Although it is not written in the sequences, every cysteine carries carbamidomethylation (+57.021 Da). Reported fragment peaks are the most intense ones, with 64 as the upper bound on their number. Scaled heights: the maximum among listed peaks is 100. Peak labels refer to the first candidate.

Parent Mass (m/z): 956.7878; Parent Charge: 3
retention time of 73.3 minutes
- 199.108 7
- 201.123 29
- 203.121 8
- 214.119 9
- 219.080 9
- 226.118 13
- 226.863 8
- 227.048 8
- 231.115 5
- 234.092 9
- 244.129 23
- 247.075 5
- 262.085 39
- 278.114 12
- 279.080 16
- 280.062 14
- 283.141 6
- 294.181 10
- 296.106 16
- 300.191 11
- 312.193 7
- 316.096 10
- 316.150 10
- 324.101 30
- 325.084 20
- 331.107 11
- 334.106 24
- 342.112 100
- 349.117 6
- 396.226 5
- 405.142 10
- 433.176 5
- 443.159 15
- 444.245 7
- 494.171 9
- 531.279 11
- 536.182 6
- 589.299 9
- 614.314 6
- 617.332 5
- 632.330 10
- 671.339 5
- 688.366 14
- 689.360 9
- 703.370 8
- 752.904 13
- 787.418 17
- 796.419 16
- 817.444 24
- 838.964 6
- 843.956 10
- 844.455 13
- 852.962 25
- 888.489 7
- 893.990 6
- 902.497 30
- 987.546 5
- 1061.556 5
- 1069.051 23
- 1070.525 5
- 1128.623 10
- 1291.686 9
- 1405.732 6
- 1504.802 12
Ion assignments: 342.112 -> y(2), 443.159 -> y(3), 201.123 -> b(2), 316.150 -> b(3), 444.245 -> b(4), 531.279 -> b(5), 632.330 -> b(6), 817.444 -> b(8), 1128.623 -> b(11), 1291.686 -> b(12), 1405.732 -> b(13), 703.370 -> b(13)^2+, 1504.802 -> b(14), 752.904 -> b(14)^2+, 796.419 -> b(15)^2+, 852.962 -> b(16)^2+, 902.497 -> b(17)^2+, 1069.051 -> b(20)^2+, 324.101 -> y(2)-18, 614.314 -> b(6)-18, 671.339 -> b(7)-18, 787.418 -> b(15)-18^2+, 843.956 -> b(16)-18^2+, 844.455 -> b(16)-17^2+, 893.990 -> b(17)-17^2+, 199.108 -> PT internal, 203.121 -> VM-28 internal, 214.119 -> NV internal, 219.080 -> MS internal, 231.115 -> VM internal, 234.092 -> TC-28 internal, 244.129 -> DK internal, 247.075 -> DM internal, 262.085 -> TC internal, 278.114 -> YN internal, 294.181 -> PTL-18 internal, 300.191 -> VSL internal, 312.193 -> PTL internal, 316.096 -> MSD-18 internal, 331.107 -> STC-18 internal, 334.106 -> MSD internal, 349.117 -> STC internal, 405.142 -> SDMA internal, 433.176 -> VMSD internal, 589.299 -> PTLYN internal, 688.366 -> PTLYNV internal
Ranked matches: {"TVDKSTGKPTLYNVSLVMSDMASTCY": "99%"}
Molecular formula: C122H198N30O43S3 | Calculated monoisotopic mass: 2867.3391 Da | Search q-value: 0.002 | Protein match: Ig mu chain C region (IGHM, A0A9L0S925) | Residues: 494-519 | Protein's organism: Equus caballus | Precursor neutral mass: 2867.342 Da | Stretches of unproven order: T1-V2, G7-K8, P9-L11, M18-D20, M21-S23, C25-Y26

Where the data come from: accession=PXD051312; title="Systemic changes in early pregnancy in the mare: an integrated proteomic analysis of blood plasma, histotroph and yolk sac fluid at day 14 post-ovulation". The sample was prepared from Equus caballus. Sample conditions: health: non-pregnant; time: day 14 post-ovulation. The protease here was trypsin. MS/MS fragmentation: HCD.